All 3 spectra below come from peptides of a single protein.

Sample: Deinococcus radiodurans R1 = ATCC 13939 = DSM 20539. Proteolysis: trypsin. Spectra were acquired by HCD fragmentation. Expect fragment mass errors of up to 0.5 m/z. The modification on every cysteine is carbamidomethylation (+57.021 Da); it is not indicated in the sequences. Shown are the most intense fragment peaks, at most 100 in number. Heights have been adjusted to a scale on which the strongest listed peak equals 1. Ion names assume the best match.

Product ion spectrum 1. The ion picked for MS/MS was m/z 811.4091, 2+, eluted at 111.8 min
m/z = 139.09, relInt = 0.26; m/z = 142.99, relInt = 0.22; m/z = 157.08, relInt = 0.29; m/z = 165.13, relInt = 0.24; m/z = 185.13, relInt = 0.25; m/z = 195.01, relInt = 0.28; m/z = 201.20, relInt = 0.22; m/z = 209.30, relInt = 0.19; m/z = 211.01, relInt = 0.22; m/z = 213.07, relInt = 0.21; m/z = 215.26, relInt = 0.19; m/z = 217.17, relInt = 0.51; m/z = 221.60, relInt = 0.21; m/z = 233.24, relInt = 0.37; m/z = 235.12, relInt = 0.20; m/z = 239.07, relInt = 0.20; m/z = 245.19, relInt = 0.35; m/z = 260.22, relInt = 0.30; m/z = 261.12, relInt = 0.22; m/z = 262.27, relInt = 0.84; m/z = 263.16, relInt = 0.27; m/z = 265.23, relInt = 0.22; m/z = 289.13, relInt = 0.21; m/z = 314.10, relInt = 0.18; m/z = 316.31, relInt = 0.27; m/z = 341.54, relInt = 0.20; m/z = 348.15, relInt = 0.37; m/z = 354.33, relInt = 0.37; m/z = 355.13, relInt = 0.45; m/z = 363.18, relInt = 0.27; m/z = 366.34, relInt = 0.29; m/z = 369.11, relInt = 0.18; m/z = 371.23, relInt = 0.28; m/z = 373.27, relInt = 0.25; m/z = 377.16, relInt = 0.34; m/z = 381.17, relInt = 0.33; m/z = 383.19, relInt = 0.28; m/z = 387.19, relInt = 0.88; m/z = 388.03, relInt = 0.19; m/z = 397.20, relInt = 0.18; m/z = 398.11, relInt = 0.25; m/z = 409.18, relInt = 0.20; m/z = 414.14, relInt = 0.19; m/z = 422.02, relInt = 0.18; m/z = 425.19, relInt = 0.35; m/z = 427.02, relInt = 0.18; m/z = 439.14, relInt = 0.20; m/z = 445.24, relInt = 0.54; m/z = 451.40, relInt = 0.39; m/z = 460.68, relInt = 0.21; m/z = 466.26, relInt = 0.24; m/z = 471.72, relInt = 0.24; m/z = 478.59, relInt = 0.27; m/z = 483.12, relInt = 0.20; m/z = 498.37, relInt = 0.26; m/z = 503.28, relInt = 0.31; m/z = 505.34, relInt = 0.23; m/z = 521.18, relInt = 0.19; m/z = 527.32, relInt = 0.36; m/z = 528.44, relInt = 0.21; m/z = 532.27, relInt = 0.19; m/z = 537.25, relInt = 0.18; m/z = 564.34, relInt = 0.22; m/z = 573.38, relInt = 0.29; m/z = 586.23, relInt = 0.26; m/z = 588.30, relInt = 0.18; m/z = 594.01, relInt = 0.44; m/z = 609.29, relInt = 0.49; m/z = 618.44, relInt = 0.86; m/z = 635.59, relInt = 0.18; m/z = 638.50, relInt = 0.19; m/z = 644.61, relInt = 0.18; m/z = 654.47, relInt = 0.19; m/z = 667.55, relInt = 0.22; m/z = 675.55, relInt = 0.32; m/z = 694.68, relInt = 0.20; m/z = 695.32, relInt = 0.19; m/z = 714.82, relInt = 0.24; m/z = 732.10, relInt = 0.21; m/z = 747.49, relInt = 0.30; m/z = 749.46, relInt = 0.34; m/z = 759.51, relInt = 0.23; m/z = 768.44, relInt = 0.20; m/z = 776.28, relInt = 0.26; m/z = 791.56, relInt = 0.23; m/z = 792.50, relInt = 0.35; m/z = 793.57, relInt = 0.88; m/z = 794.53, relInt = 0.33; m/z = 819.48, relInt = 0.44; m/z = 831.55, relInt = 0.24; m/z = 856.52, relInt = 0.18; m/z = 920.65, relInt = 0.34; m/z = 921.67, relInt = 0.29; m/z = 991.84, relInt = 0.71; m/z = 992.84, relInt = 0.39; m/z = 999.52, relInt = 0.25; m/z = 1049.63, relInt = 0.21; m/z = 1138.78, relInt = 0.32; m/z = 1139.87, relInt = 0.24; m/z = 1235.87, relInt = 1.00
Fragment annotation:
260.22 → y2
573.38 → y5
644.61 → y6
791.56 → y7
920.65 → y8
991.84 → y9
1138.78 → y10
1235.87 → y11
618.44 → y11++
157.08 → b2
387.19 → b4
831.55 → b8
1049.63 → b10
139.09 → b2-H2O
466.26 → b5-H2O
388.03 → b4 13C
992.84 → y9 13C
1139.87 → y10 13C
Leading candidate: VGDDPFAEFALAEIK
Assignment confidence: 99%
Not ruled out: nothing close

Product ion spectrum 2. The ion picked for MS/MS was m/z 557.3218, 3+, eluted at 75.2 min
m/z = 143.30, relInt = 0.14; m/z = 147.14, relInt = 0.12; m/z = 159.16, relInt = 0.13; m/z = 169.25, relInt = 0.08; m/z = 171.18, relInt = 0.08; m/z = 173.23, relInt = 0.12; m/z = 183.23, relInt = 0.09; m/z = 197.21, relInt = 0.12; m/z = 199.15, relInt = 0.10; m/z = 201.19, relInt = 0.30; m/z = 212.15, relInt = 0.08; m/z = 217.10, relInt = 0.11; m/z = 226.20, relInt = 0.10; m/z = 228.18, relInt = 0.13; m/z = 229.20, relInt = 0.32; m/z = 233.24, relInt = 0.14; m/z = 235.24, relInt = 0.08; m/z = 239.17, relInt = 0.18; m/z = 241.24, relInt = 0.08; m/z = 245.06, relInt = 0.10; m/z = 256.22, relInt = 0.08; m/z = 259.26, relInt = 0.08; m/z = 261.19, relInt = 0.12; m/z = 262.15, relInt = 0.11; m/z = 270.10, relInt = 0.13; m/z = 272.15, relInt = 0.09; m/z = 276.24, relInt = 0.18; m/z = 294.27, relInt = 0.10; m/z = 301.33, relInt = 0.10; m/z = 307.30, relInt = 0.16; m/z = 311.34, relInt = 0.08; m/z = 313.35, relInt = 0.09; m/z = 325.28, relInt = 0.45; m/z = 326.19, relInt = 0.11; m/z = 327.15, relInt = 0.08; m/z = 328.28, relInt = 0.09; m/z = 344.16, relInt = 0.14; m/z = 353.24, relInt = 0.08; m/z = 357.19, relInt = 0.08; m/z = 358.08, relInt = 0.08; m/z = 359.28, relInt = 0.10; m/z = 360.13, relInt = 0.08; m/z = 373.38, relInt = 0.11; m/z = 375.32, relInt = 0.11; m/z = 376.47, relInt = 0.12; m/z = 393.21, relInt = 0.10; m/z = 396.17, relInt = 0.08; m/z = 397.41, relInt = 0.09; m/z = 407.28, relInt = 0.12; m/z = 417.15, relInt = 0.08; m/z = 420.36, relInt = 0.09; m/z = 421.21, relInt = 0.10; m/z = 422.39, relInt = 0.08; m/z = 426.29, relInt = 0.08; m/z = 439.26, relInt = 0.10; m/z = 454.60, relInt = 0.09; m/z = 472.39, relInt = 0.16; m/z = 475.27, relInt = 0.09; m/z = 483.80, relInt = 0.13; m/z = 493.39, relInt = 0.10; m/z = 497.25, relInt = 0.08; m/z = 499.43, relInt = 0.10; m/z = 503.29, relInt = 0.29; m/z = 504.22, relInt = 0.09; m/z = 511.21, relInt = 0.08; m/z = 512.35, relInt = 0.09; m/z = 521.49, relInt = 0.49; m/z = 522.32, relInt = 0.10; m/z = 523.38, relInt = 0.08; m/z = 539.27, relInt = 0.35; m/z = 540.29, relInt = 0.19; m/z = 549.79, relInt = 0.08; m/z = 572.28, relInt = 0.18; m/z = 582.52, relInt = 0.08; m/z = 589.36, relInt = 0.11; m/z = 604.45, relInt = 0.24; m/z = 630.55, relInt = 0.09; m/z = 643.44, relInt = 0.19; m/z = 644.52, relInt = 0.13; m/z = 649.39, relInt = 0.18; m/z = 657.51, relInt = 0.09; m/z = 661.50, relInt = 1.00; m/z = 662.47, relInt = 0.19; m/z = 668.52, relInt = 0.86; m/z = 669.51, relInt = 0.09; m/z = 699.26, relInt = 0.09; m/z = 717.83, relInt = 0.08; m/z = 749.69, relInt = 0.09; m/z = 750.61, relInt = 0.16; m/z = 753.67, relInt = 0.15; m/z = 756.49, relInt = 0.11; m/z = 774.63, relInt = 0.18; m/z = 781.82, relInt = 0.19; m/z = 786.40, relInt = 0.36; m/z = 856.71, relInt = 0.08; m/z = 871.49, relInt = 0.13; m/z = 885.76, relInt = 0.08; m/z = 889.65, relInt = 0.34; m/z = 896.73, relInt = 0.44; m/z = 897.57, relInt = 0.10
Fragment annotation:
147.14 → y1
276.24 → y2
375.32 → y3
503.29 → y5
604.45 → y6
661.50 → y7
774.63 → y8
889.65 → y9
226.20 → b2
325.28 → b3
521.49 → b5
668.52 → b6
896.73 → b8
259.26 → y2-NH3
307.30 → b3-H2O
504.22 → y5 13C
522.32 → b5 13C
662.47 → y7 13C
669.51 → b6 13C
897.57 → b8 13C
Leading candidate: KPVPVFIDLGTGAVEK
Assignment confidence: 99%
Not ruled out: nothing close

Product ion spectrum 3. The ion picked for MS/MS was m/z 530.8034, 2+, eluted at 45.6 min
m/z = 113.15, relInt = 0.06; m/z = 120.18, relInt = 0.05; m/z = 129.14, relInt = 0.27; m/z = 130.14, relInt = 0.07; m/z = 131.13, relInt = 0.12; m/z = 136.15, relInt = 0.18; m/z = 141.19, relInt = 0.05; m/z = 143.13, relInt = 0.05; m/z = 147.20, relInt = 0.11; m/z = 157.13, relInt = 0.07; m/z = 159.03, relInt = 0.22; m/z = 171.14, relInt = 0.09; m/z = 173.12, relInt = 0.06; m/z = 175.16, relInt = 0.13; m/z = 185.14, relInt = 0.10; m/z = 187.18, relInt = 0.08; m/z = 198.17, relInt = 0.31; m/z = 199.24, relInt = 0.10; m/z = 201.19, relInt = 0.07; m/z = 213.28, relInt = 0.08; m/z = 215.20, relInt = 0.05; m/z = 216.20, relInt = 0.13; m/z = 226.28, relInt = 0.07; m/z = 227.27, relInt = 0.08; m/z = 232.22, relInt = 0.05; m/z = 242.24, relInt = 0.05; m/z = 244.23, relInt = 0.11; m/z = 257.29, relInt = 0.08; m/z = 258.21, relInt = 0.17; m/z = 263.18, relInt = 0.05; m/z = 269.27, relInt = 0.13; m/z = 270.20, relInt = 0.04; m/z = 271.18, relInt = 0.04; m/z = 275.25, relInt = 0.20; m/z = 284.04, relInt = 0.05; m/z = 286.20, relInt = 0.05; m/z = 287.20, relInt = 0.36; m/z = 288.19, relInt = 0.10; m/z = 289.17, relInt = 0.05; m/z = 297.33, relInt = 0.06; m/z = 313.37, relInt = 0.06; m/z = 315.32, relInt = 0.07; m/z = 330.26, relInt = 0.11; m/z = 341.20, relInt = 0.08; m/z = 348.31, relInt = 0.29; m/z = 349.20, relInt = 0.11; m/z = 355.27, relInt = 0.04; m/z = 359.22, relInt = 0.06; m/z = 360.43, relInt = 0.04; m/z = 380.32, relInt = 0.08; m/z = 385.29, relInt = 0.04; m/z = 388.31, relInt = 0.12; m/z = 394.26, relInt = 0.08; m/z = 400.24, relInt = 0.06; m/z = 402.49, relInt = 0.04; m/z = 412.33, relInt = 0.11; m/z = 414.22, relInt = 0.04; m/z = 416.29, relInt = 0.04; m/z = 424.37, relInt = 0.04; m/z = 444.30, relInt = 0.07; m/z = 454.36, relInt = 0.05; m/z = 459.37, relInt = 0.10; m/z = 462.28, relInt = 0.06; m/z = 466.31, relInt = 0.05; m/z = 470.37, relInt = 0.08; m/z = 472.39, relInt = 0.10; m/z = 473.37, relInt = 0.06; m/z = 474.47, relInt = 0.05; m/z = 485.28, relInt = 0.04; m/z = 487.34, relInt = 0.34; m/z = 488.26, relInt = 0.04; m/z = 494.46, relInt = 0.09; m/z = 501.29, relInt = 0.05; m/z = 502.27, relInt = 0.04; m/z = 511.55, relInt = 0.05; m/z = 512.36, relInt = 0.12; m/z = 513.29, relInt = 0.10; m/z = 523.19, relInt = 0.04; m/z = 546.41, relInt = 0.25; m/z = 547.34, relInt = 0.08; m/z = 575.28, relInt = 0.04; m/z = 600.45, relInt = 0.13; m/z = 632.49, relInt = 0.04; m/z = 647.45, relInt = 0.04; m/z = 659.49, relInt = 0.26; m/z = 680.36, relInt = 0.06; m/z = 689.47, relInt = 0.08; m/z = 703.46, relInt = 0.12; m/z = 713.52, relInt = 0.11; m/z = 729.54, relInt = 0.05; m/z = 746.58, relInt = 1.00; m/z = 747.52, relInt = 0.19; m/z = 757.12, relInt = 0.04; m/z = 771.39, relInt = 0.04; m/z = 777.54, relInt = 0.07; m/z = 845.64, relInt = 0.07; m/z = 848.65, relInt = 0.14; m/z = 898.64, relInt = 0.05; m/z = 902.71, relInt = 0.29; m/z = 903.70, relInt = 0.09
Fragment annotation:
147.20 → y1
275.25 → y2
388.31 → y3
459.37 → y4
546.41 → y5
659.49 → y6
330.26 → y6++
746.58 → y7
845.64 → y8
902.71 → y9
159.03 → b2
216.20 → b3
315.32 → b4
129.14 → y1-H2O
257.29 → y2-H2O
258.21 → y2-NH3
141.19 → b2-H2O
198.17 → b3-H2O
297.33 → b4-H2O
131.13 → a2
287.20 → a4
487.34 → a6
547.34 → y5 13C
747.52 → y7 13C
903.70 → y9 13C
Leading candidate: ASGVSLSAIQK
Assignment confidence: 99%
Not ruled out: nothing close

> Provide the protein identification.
Carbohydrate kinase, PfkB family (DR_1525, Q9RU69).

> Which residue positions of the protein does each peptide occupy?
VGDDPFAEFALAEIK (60-74), ASGVSLSAIQK (75-85), KPVPVFIDLGTGAVEK (160-175).

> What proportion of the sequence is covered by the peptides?
14%, that is 42 of 311 residues.